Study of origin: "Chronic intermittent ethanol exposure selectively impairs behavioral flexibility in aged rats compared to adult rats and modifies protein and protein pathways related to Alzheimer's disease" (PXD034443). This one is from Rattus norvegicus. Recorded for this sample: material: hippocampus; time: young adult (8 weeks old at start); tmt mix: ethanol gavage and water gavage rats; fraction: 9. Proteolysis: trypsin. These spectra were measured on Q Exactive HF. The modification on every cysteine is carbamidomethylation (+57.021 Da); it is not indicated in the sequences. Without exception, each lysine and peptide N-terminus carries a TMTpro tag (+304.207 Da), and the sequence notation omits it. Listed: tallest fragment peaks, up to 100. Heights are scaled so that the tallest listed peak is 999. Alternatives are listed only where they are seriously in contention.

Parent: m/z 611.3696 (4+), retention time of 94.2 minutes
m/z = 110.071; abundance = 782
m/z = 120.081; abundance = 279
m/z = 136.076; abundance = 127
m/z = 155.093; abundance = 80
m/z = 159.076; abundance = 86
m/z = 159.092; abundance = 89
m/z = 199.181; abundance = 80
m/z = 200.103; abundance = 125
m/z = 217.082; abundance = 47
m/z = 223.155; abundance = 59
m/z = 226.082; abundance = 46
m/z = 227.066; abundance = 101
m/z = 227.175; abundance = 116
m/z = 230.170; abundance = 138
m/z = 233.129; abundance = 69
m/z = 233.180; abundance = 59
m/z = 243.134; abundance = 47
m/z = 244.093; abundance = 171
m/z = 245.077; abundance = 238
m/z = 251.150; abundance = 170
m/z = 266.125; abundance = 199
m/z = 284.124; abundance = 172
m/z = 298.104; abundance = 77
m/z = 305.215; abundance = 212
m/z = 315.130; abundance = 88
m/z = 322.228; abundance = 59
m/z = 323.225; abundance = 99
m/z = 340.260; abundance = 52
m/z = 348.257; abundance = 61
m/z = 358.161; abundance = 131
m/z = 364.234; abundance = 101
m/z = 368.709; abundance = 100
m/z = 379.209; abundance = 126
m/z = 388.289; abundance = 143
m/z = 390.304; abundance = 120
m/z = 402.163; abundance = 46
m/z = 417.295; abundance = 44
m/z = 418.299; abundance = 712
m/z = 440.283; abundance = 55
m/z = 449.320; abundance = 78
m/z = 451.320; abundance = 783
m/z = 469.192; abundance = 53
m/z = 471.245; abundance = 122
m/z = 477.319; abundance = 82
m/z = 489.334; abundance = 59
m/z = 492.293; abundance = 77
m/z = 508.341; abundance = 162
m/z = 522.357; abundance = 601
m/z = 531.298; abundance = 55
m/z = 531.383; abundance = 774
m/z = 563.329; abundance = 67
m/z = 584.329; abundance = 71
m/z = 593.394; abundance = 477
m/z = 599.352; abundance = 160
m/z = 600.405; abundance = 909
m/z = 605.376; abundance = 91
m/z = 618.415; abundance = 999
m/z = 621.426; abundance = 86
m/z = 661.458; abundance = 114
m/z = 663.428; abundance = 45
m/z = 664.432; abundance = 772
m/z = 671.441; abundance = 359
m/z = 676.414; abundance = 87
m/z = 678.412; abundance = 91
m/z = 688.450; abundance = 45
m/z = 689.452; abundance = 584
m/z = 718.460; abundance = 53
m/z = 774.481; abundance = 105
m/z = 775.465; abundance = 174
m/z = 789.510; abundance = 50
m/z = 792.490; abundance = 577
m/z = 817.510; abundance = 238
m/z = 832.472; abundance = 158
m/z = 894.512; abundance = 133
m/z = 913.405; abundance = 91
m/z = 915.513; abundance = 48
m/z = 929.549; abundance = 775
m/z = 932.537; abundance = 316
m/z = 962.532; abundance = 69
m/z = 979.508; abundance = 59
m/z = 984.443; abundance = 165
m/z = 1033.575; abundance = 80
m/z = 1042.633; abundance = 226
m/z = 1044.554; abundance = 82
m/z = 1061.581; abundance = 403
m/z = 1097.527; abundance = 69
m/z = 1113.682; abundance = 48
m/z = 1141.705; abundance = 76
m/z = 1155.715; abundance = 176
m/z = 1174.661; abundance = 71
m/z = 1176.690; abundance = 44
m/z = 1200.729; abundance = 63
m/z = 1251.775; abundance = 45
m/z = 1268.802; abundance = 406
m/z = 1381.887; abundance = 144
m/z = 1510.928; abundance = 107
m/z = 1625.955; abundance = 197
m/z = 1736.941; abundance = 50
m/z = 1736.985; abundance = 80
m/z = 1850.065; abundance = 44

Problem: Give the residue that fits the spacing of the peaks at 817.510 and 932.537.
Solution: Observed difference: 115.027. Matching residue: aspartate (D). Residue mass: 115.027.

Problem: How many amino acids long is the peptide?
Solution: It contains 17 residues.

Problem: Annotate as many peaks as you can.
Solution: 451.320 y1, 522.357 y2, 593.394 y3, 664.432 y4, 792.490 y5, 929.549 y6, 1042.633 y7, 1155.715 y8, 1268.802 y9, 1381.887 y10, 1510.928 y11, 1625.955 y12, 418.299 b1, 531.383 b2, 618.415 b3, 689.452 b4, 817.510 b5, 932.537 b6, 1061.581 b7, 1174.661 b8, 1850.065 b14, 775.465 y5-NH3, 1251.775 y9-NH3, 1736.985 y13-NH3, 600.405 b3-H2O, 671.441 b4-H2O, 915.513 b6-NH3, 1044.554 b7-NH3, 390.304 a1, 661.458 a4, 789.510 a5, 159.076 internal SA, 199.181 internal IL-CO, 200.103 internal AQ, 217.082 internal DE-CO, 223.155 internal LH-CO, 227.066 internal DE-H2O, 227.175 internal IL, 243.134 internal EI, 244.093 internal QD, 245.077 internal DE, 251.150 internal LH, 266.125 internal HQ, 315.130 internal AQD, 340.260 internal ILL, 358.161 internal DEI, 364.234 internal LLH, 379.209 internal LHQ, 402.163 internal SAQD, 471.245 internal DEIL, 477.319 internal LLLH, 492.293 internal LLHQ, 110.071 imm H, 305.215 tag ion

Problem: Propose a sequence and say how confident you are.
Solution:
1. LLSAQDEILLLHQAAAK [99%]

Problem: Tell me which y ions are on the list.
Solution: y1, y2, y3, y4, y5, y6, y7, y8, y9, y10, y11 and y12.

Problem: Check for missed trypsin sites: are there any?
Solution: The peptide contains none.